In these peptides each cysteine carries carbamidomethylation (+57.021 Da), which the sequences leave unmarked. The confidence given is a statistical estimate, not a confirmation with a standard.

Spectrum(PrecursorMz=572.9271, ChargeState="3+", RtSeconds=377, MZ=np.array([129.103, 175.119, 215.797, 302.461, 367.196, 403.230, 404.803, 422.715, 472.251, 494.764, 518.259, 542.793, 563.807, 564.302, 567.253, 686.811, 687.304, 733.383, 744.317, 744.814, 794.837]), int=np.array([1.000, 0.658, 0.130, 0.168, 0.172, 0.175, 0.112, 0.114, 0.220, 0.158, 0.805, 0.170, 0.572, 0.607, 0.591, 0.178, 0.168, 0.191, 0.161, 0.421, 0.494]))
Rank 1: KTDHEEDESKDVER
Confidence: high
Modifications: none; Error: -0.2 ppm; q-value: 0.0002; Protein: Peptidase M13 N-terminal domain-containing protein (A0A7M7QV88); Position in protein: 268-281; Measured neutral mass: 1715.759 Da; Residues whose order the peaks leave open: H4-E8, S9-K10, V12-E13
Fragment matches: 175.119 y1, 403.230 y3, 518.259 y4, 733.383 y6, 367.196 y6(2+), 686.811 y11(2+), 744.317 y12(2+), 794.837 y13(2+), 422.715 y7-18(2+), 567.253 prec-17(3+)

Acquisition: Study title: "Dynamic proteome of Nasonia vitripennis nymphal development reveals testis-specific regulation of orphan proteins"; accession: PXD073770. The biological source of the sample is Nasonia vitripennis. Cleaved with trypsin. Acquisition instrument: Q Exactive HF.